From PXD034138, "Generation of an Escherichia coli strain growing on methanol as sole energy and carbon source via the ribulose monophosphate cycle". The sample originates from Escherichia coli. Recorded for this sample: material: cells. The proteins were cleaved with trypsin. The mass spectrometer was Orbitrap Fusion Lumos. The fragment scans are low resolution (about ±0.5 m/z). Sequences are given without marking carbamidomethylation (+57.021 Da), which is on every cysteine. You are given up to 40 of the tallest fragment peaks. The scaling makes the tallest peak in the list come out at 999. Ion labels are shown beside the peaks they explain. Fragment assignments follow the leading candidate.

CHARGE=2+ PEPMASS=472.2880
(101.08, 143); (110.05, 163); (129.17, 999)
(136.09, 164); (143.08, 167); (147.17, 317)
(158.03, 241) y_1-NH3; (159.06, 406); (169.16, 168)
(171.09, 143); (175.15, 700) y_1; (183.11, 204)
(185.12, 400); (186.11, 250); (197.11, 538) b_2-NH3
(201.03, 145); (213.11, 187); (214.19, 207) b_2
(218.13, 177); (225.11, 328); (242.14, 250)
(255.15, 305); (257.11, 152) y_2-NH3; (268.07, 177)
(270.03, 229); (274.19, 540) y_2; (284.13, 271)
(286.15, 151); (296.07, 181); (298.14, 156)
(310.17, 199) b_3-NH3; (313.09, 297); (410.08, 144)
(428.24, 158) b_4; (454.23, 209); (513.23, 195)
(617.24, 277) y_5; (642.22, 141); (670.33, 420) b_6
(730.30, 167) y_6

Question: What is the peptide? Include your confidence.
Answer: GRLTLEVR - secure

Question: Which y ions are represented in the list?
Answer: y1, y2, y5 and y6.

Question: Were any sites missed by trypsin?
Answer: Missed cleavage count: 1; located after R2.